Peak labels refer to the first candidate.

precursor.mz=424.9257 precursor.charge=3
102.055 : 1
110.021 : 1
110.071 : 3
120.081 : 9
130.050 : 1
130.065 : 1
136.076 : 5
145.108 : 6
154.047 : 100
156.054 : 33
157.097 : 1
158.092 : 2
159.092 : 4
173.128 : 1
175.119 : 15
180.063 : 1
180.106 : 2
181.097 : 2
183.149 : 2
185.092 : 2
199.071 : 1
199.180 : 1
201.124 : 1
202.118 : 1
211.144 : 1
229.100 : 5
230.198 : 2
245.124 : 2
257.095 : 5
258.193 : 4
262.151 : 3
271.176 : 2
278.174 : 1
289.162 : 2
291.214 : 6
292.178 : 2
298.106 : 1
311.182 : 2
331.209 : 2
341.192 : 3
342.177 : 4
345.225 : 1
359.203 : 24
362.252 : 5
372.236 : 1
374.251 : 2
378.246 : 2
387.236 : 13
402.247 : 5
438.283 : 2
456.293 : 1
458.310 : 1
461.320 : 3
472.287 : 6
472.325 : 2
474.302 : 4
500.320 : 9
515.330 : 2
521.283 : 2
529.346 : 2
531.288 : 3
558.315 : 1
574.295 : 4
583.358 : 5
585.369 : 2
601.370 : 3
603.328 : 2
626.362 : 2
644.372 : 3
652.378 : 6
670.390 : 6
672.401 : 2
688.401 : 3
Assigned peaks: 175.12 y1 +R, 262.15 y2 +S, 359.20 y3 +P, 180.11 y3++, 472.29 y4 +L, 585.37 y5 +L, 672.40 y6 +S, 258.19 b1 +(itraq4)-I, 387.24 b2 +E, 500.32 b3 +I, 601.37 b4 +T, 688.40 b5 +S, 158.09 y1-NH3, 245.12 y2-NH3, 341.19 y3-H2O, 342.18 y3-NH3, 583.36 b4-H2O, 670.39 b5-H2O, 230.20 a1, 472.33 a3, 102.06 immonium E, 145.11 cleaved tag
Possible sequences:
- (itraq4)-IEITSLLPSR (confidence 99%)
Modifications: an iTRAQ 4-plex tag on the N-terminus
Elemental formula: C54[13C]3H101N14[15N]O17
Error: -1.4 ppm
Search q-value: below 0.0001
Organism: Mus musculus

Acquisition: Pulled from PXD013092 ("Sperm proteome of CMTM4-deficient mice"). Sample species: Mus musculus. Protease: trypsin. MS instrument: Q Exactive.